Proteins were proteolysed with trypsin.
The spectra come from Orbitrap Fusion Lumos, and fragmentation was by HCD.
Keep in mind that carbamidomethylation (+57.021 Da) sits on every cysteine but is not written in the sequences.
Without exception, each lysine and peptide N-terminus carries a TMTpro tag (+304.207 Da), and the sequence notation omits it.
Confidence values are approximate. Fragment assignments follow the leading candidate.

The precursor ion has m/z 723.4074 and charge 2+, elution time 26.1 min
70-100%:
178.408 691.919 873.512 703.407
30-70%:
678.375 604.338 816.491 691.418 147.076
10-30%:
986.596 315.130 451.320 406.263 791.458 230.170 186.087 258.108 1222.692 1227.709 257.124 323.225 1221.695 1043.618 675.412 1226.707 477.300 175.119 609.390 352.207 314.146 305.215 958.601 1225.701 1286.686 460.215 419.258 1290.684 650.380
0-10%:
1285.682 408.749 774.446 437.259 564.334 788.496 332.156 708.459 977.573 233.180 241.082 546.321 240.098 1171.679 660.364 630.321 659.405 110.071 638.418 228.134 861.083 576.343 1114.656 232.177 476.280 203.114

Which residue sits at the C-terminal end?
It is glutamine (Q).

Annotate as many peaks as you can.
- 873.512: b6
- 703.407: b4
- 604.338: b3
- 816.491: b5
- 147.076: y1
- 986.596: b7
- 315.130: y3-17
- 186.087: int. GAG
- 258.108: y2-17
- 257.124: y2-18
- 1043.618: b8
- 675.412: a4
- 314.146: y3-18
- 305.215: whole tag
- 958.601: a7
- 460.215: y5
- 419.258: b1
- 788.496: a5
- 332.156: y3
- 1171.679: b10
- 630.321: y7
- 228.134: int. GIG
- 576.343: a3
- 1114.656: b9
- 476.280: b2

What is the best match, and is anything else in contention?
{"NGQVIGIGAGQQ": "99%"}

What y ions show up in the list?
y1, y3, y5 and y7.

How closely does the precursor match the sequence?
Against the calculated m/z of 723.4052, the error is +3.0 ppm.

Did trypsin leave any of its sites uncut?
No missed sites.

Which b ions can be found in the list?
b1, b2, b3, b4, b5, b6, b7, b8, b9 and b10.